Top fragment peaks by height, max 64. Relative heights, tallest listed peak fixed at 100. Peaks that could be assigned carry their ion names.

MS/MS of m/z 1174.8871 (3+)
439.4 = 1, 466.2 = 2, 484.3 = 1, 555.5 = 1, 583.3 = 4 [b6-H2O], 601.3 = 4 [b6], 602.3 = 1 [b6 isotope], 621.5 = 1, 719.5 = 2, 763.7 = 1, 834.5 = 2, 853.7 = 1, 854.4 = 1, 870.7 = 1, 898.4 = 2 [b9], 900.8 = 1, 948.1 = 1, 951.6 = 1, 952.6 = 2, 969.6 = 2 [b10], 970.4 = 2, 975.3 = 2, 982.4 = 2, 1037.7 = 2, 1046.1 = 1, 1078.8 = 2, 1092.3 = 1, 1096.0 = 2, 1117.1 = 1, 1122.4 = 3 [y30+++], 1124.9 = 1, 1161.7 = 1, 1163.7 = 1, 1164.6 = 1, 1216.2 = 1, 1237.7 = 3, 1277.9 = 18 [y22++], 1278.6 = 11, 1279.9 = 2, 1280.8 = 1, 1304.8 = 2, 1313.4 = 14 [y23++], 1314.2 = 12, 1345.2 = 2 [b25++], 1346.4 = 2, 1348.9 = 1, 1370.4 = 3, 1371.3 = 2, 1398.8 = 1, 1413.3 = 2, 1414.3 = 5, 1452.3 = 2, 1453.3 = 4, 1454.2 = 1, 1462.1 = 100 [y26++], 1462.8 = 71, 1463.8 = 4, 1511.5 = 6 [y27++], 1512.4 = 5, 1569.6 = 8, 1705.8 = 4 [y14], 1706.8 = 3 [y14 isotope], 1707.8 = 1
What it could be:
#1 GTVEDVPSLAPLPGVQKEPEEEEEEDELNESK, 0.90
PTMs: none | Elemental formula: C149H236N36O62 | Calculated mass: 3521.6421 Da | Bonds covered: 7 of 31 | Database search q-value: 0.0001 | Stretches of unproven order: G1-T2, V3-D5, P7-L9, P11-E18, P19-E25, D26-K32

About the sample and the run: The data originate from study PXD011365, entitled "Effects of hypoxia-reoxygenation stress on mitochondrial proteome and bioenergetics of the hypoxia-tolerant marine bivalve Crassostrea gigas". The sample is from Magallana gigas. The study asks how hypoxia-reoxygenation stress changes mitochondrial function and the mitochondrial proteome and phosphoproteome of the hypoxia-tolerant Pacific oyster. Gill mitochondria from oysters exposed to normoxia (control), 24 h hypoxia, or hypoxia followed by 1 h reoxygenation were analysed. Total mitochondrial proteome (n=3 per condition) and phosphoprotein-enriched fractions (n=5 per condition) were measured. The proteins had been digested by trypsin. MS2 resolution: low (0.5 m/z tolerance).